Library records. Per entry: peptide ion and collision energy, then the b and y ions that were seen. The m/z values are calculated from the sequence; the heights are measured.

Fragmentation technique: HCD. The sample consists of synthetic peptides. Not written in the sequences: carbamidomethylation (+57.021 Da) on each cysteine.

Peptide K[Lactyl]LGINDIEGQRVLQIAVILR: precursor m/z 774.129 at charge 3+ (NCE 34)
175.119 37 y(1)
314.207 9 b(2)
371.229 17 b(3)
484.313 11 b(4)
598.356 5 b(5)
698.383 100 b(12)++
747.959 27 y(13)++
826.467 2 b(7)
1494.911 19 y(13)

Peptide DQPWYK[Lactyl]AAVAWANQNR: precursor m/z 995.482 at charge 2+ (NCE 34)
175.119 29 y(1)
244.093 28 b(2)
289.162 5 y(2)
341.146 10 b(3)
417.220 5 y(3)
527.225 7 b(4)
531.263 18 y(4)
602.300 22 y(5)
690.288 5 b(5)
788.380 39 y(6)
859.417 76 y(7)
958.485 36 y(8)
1029.522 69 y(9)
1100.560 100 y(10)
1300.676 64 y(11)
1463.739 59 y(12)
1746.871 13 y(14)

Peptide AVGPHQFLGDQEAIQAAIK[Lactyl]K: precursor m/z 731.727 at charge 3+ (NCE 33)
147.113 23 y(1)
171.113 19 b(2)
228.134 6 b(3)
325.187 3 b(4)
347.229 100 y(2)
365.727 5 y(6)++
422.269 3 y(7)++
425.732 4 b(8)++
460.313 34 y(3)
462.246 6 b(5)
511.756 17 b(10)++
531.350 47 y(4)
575.786 20 b(11)++
590.305 18 b(6)
602.387 70 y(5)
640.307 41 b(12)++
675.826 22 b(13)++
730.446 70 y(6)
737.373 34 b(7)
796.397 3 b(15)++
831.915 3 b(16)++
843.530 47 y(7)
850.457 56 b(8)
907.478 27 b(9)
914.567 46 y(8)
1022.505 56 b(10)
1043.609 19 y(9)
1150.564 19 b(11)
1279.607 17 b(12)
1343.717 3 y(12)
1350.644 40 b(13)
1463.728 9 b(14)

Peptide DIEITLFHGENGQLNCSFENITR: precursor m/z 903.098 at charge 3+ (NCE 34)
175.119 100 y(1)
229.118 42 b(2)
358.161 37 b(3)
471.245 65 b(4)
969.504 36 b(8)

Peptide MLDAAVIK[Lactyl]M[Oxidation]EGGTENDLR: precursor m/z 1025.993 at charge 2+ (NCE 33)
175.119 57 y(1)
245.132 29 b(2)
288.203 100 y(2)
360.159 77 b(3)
431.196 25 b(4)
502.233 54 b(5)
517.273 18 y(4)
601.301 29 b(6)
775.380 10 y(13)++
804.385 23 y(7)
861.406 89 y(8)
990.449 52 y(9)
1137.484 37 y(10)
1337.600 50 y(11)
1450.684 48 y(12)
1549.753 19 y(13)

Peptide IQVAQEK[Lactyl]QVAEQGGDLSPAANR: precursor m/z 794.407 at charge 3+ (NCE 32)
175.119 16 y(1)
242.150 21 b(2)
264.648 14 y(5)++
289.162 7 y(2)
308.164 2 y(6)++
341.218 18 b(3)
412.255 8 b(4)
431.236 7 y(4)
435.240 17 b(7)++
499.269 10 b(8)++
528.289 100 y(5)
540.314 9 b(5)
543.270 57 y(11)++
548.803 8 b(9)++
615.321 37 y(6)
648.843 12 b(11)++
712.873 9 b(12)++
728.405 28 y(7)
827.408 5 b(15)++
843.432 9 y(8)
856.932 1 y(16)++
869.473 5 b(7)
900.453 23 y(9)
957.475 30 y(10)
985.482 14 y(18)++
997.531 5 b(8)
1047.029 2 b(20)++
1070.535 2 y(20)++
1085.533 17 y(11)
1096.600 2 b(9)
1214.576 1 y(12)
1285.613 2 y(13)
1424.738 6 b(12)

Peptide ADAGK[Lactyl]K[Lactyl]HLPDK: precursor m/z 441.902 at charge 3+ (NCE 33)
147.113 33 y(1)
180.100 1 y(3)++
187.071 38 b(2)
258.108 1 b(3)
262.140 24 y(2)
359.193 100 y(3)
405.229 4 y(6)++
472.277 27 y(4)
505.287 11 y(7)++
533.798 36 y(8)++
569.317 26 y(9)++
609.336 16 y(5)
626.830 9 y(10)++
809.452 23 y(6)
1009.568 4 y(7)
1066.589 7 y(8)

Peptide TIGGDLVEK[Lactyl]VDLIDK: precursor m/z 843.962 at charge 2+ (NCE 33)
147.113 45 y(1)
215.139 43 b(2)
262.140 37 y(2)
272.160 10 b(3)
329.182 11 b(4)
375.224 18 y(3)
444.209 19 b(5)
488.308 27 y(4)
557.293 6 b(6)
603.335 47 y(5)
656.361 7 b(7)
702.403 38 y(6)
902.519 47 y(7)
1031.562 84 y(8)
1130.630 60 y(9)
1243.714 25 y(10)
1358.741 6 y(11)
1415.763 10 y(12)
1472.784 100 y(13)

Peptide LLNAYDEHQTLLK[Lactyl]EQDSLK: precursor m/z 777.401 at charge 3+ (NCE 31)
147.113 58 y(1)
227.175 56 b(2)
260.197 12 y(2)
347.229 33 y(3)
412.255 11 b(4)
460.240 1 y(7)++
462.256 15 y(4)
478.727 3 b(8)++
590.314 15 y(5)
593.280 3 b(10)++
719.357 50 y(6)
756.407 41 y(12)++
806.422 2 b(13)++
819.388 3 b(7)
820.928 8 y(13)++
878.442 12 y(14)++
919.473 42 y(7)
934.973 3 b(15)++
959.973 16 y(15)++
992.487 3 b(16)++
995.492 16 y(16)++
1032.557 41 y(8)
1036.003 16 b(17)++
1052.513 100 y(17)++
1084.506 1 b(9)
1092.545 2 b(18)++
1109.055 21 y(18)++
1145.641 17 y(9)
1185.553 9 b(10)
1246.689 22 y(10)
1298.638 4 b(11)
1374.747 9 y(11)
1411.722 1 b(12)
1755.876 1 y(14)

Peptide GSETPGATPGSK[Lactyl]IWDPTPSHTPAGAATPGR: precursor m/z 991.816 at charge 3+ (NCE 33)
175.119 56 y(1)
375.151 18 b(4)
501.278 14 y(5)
610.313 24 y(13)++
700.374 20 y(8)
709.363 13 y(15)++
797.426 100 y(9)
898.474 19 y(10)
1137.069 38 y(22)++
1219.618 19 y(13)
1417.718 75 y(15)

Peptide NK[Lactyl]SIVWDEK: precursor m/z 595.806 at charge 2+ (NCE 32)
147.113 92 y(1)
258.145 28 b(4)++
276.155 52 y(2)
315.166 100 b(2)
391.182 39 y(3)
395.211 1 y(6)++
400.719 1 b(6)++
402.198 18 b(3)
515.282 2 b(4)
538.785 5 y(8)++
577.262 49 y(4)
614.351 10 b(5)
676.330 37 y(5)
789.414 43 y(6)
876.446 91 y(7)
1044.500 1 b(8)
1076.562 6 y(8)

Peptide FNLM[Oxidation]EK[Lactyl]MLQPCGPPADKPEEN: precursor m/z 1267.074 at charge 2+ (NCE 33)
262.119 53 b(2)
375.203 43 b(3)
488.199 50 y(4)
522.238 21 b(4)
616.294 74 y(5)
651.281 34 b(5)
731.321 22 y(6)
851.397 43 b(6)
899.411 24 y(8)
982.437 25 b(7)
996.463 100 y(9)
1053.485 70 y(10)
1095.521 21 b(8)
1223.580 18 b(9)